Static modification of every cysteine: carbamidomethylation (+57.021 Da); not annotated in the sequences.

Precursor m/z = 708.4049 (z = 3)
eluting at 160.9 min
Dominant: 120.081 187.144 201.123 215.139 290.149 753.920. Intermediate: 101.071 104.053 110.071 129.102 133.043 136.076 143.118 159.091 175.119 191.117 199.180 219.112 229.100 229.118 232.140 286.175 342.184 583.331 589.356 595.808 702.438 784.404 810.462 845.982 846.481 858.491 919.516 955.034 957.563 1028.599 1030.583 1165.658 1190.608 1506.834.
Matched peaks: 187.14 -> a2, 215.14 -> b2, 753.92 -> b14^2, 290.15 -> int. AFA, 120.08 -> imm(F), 286.18 -> b3, 955.03 -> y16^2, 219.11 -> int. AF, 846.48 -> y14^2 13C, 110.07 -> imm(H), 1506.83 -> b14, 1165.66 -> y9, 845.98 -> y14^2, 1028.60 -> y8, 919.52 -> y15^2, 175.12 -> y1, 101.07 -> imm(Q), 810.46 -> y13^2, 229.10 -> int. PM, 159.09 -> imm(W), 104.05 -> imm(M), 583.33 -> y9^2, 858.49 -> y6, 191.12 -> int. AF-CO, 342.18 -> int. IPM, 957.56 -> y7
Best candidate: TLAFAIPMIHAVLQWQKR - 0.99
Mods: none | Chemical formula: C100H159N27O22S | Theoretical neutral mass: 2122.1874 Da | Precursor mass error: +2.6 ppm | Bond coverage: 10 of 17 | Taxon: Homo sapiens | Residues the ladder does not order: T1-L2, I6-I9, L13-Q14, W15-K17

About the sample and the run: Organism: Homo sapiens. The digesting enzyme was trypsin. The spectra were recorded with HCD fragmentation.